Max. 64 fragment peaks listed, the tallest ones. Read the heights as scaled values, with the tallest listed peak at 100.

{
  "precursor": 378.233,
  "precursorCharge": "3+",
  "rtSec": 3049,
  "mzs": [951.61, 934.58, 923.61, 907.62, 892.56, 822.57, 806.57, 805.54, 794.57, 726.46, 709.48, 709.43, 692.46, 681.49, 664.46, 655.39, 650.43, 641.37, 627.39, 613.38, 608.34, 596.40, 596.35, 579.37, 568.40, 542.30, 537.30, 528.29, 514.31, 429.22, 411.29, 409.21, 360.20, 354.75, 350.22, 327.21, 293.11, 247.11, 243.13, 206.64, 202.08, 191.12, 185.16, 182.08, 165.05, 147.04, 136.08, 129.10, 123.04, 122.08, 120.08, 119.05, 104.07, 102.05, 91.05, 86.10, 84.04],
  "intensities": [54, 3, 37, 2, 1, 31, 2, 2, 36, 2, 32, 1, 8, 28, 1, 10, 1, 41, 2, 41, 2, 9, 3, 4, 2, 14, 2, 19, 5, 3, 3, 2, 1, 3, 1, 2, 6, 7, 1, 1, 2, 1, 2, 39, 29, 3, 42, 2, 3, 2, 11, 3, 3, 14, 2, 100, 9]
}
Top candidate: RVRLAIIEY (0.99)
Modified residues: none | Elemental formula: C52H89N15O13 | Calculated mass: 1131.6764 Da | Explained intensity: 68% | Bond coverage: 5 of 8 | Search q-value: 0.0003 | Measured neutral mass: 1131.677 Da | Order taken from the database: R1-R3, L4-A5
Labelled peaks: 84.04: imm. E-H2O, 86.10: imm. L/I, 102.05: imm. E, 120.08: b2-NH3++, 136.08: imm. Y, 182.08: y1, 206.64: b3++, 243.13: int(IE), 293.11: y2-H2O, 411.29: int(LAII), 568.40: a5, 579.37: b5-NH3, 596.40: b5, 681.49: a6, 692.46: b6-NH3, 709.48: b6, 794.57: a7, 805.54: b7-NH3, 822.57: b7, 923.61: a8, 934.58: b8-NH3, 951.61: b8

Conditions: The study's record names Homo sapiens and Human immunodeficiency virus 1. The sample: strain: CD4.221-C*12:02; material: B lymphoblastoid cells; treatment: HIV-1 NL4-3 PolV472A infection; genotype: virus Pol V472A mutant; time: 3 days post infection; extract: HLA class I peptides (W6/32 immunoprecipitation); fraction: even fraction pool. Measurement was carried out with no protease digestion. Tandem mass spectra were obtained on Q Exactive HF.